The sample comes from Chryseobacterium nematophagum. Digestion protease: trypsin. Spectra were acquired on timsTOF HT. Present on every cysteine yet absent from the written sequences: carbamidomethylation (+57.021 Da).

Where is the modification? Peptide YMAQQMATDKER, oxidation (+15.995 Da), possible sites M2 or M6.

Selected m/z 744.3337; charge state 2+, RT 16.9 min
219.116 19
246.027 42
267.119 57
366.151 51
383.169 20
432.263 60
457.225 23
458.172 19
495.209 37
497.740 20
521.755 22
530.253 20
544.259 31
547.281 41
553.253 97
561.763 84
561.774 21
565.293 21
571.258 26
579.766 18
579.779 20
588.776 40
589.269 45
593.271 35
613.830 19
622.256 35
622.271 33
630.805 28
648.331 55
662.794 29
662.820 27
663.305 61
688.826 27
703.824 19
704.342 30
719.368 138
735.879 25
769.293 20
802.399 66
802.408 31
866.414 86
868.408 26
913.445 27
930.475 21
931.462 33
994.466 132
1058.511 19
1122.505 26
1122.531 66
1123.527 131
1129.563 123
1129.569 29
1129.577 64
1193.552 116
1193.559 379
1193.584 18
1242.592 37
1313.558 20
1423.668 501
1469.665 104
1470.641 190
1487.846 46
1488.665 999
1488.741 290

The residue carrying it is M6: YMAQQM[Oxidation]ATDKER. Supporting ion data: y7 at 866.414, y8 at 994.466 and y10 at 1193.559. Fit: M6, not M2.

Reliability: 99%
Interpreted peaks: a2 267.119, b3 366.151, y3 432.263, y8 2+ 497.740, y4-NH3 530.253, y4 547.281, y9-NH3 2+ 553.253, y9 2+ 561.763, y10-NH3 2+ 588.776, b5 622.271, y11-CH4SO 2+ 630.805, y5 648.331, y11 2+ 662.794, y6 719.368, b6 769.293, y7-CH4SO 802.408, y7 866.414, y8 994.466, y9 1122.531, y10-CH4SO 1129.563, y10 1193.559, b11 1313.558